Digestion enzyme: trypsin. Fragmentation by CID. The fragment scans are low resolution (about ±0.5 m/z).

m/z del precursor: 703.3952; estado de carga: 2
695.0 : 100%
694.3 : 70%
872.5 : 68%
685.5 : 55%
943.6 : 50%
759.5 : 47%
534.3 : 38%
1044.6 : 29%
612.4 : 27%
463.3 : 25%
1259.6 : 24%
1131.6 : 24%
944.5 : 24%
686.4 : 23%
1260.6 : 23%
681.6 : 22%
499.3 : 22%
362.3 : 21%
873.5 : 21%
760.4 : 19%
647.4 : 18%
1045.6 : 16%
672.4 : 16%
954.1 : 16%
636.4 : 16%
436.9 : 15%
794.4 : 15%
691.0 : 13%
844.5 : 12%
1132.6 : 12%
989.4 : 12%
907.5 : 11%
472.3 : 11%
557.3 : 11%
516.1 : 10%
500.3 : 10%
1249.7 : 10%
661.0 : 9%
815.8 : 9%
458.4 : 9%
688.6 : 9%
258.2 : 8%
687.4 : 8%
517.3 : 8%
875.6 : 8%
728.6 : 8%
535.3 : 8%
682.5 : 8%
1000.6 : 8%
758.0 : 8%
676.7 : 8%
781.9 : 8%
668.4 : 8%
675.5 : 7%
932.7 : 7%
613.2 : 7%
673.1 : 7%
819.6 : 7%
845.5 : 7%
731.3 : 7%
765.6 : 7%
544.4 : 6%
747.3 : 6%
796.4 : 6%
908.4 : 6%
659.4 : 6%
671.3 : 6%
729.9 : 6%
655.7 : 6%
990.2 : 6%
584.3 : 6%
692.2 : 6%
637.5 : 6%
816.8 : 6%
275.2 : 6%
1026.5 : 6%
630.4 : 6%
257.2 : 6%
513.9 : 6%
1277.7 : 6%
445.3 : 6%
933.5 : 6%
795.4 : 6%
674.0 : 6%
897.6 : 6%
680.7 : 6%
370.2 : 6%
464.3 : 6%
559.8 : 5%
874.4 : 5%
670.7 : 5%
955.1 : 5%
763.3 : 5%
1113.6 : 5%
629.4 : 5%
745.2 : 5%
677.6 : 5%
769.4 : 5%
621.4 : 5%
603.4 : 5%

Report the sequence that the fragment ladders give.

Neutral precursor mass: 1404.776 Da, from m/z 703.3952 at charge 2+.

y ions, from the C-terminus, starting at water plus a proton (19.018):
y2 275.2: +256.2 = a gap consistent with K/Q + K/Q
y3 362.3: +87.1 = S
y4 463.3: +101.0 = T
y5 534.3: +71.0 = A
y6 647.4: +113.1 = L/I
y7 794.4: +147.0 = F
y8 907.5: +113.1 = L/I
y ion 1249.7: +342.2 = perhaps R + W (order unknown)
End of the y ladder to MH+: 156.1 = R

b-ion series, N-terminus onward, starting at 1.007 (a proton):
b ion 370.2: +369.2 = an unread stretch
b ion 499.3: +129.1 = E
b ion 612.4: +113.1 = L/I
b ion 759.5: +147.1 = F
b ion 872.5: +113.0 = L/I
b ion 943.6: +71.1 = A
b ion 1044.6: +101.0 = T
b ion 1131.6: +87.0 = S
b ion 1259.6: +128.0 = K/Q
How far from the last b ion to MH+ minus water? 128.2 = K/Q

Across the two ladders, b 370.2 to the complement of y 1249.7: 213.1 = perhaps G + R, or N + V (order unknown)

Result: R<213.1>ELFLATS(K/Q)(K/Q), incomplete where a mass is shown. L is written for L/I.

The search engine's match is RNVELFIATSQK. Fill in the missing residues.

213.1 Da is NV, whose residues add up to 213.111.
Peptide mass: 1404.773 Da (calculated).

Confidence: 99%
Marked peaks:
m/z 275.2: y2+ +QK
m/z 362.3: y3+ +S
m/z 463.3: y4+ +T
m/z 534.3: y5+ +A
m/z 647.4: y6+ +I
m/z 794.4: y7+ +F
m/z 907.5: y8+ +L
m/z 1249.7: y11+ +NVE
m/z 370.2: b3+ +RNV
m/z 499.3: b4+ +E
m/z 612.4: b5+ +L
m/z 759.5: b6+ +F
m/z 872.5: b7+ +I
m/z 436.9: b7++
m/z 943.6: b8+ +A
m/z 472.3: b8++
m/z 1044.6: b9+ +T
m/z 1131.6: b10+ +S
m/z 1259.6: b11+ +Q
m/z 257.2: y2-H2O+
m/z 258.2: y2-NH3+
m/z 629.4: y6-H2O+
m/z 1026.5: b9-H2O+
m/z 1113.6: b10-H2O+
m/z 584.3: a5+
m/z 844.5: a7+
m/z 694.3: p-H2O++
m/z 464.3: y4+ iso1
m/z 500.3: b4+ iso1
m/z 535.3: y5+ iso1
m/z 613.2: b5+ iso1
m/z 760.4: b6+ iso1
m/z 795.4: y7+ iso1
m/z 873.5: b7+ iso1
m/z 908.4: y8+ iso1
m/z 944.5: b8+ iso1
m/z 1045.6: b9+ iso1
m/z 1132.6: b10+ iso1
m/z 1260.6: b11+ iso1